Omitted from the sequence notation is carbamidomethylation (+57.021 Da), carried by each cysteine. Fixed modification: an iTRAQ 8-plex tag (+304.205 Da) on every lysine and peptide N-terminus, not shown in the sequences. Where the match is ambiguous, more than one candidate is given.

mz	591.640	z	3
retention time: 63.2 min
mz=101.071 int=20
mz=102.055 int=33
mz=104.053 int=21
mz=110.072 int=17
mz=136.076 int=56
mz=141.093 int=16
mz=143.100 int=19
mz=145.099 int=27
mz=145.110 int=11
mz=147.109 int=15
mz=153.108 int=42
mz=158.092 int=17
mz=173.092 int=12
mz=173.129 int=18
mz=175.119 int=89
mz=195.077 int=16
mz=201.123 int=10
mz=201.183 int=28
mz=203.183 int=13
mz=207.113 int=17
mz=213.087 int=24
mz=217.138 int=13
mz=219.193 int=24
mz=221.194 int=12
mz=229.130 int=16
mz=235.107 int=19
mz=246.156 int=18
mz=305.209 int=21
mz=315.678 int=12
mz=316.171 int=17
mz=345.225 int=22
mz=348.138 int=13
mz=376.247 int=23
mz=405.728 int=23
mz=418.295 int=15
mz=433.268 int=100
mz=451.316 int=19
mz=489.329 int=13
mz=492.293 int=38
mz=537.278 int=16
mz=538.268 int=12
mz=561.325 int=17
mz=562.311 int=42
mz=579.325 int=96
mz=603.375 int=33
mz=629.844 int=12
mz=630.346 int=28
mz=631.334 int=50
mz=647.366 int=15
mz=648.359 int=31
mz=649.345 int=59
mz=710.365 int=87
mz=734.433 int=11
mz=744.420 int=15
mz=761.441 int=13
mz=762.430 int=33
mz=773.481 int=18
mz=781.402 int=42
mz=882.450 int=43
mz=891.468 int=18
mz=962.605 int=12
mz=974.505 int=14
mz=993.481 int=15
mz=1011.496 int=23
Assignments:
101.071  immonium Q
102.055  immonium E
104.053  immonium M
145.099  int(TA-CO)
158.092  y1-NH3+
173.092  int(TA)
173.129  int(SL-CO)
175.119  y1+
201.123  int(SL)
207.113  int(SF-CO)
229.130  y2-NH3+
235.107  int(SF)
246.156  y2+
345.225  y3+
433.268  b1+
492.293  y4+
562.311  b2+
579.325  y5+
631.334  b3-H2O+
649.345  b3+
710.365  y6+
734.433  a4+
744.420  b4-H2O+
762.430  b4+
781.402  y7+
882.450  y8+
891.468  b5+
974.505  b6-H2O+
993.481  y9-H2O+
1011.496  y9+
Call: QQ[Deamidated]SLETAMSFVAR
Confidence in the match: high, 95%
Alternative assignments: none in contention
Modifications: deamidation on Q2 | Chemical formula: C69[13C]7H125N20[15N]O25S | Calculated mass: 1771.9081 Da | Intensity explained: 60% | Bonds covered: 12 of 12 | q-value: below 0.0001 | Protein match: Collagen alpha-3(VI) chain (COL6A3, P12111) | Order taken from the database: none

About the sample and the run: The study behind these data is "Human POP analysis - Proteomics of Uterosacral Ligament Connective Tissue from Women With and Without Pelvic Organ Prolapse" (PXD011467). The sample was sourced from Homo sapiens. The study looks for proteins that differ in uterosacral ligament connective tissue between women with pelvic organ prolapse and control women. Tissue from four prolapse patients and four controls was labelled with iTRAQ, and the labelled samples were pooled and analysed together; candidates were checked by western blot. Recorded for this sample: material: uterosacral ligament connective tissue. Proteins were cut into peptides with trypsin. Instrument of acquisition: Q Exactive.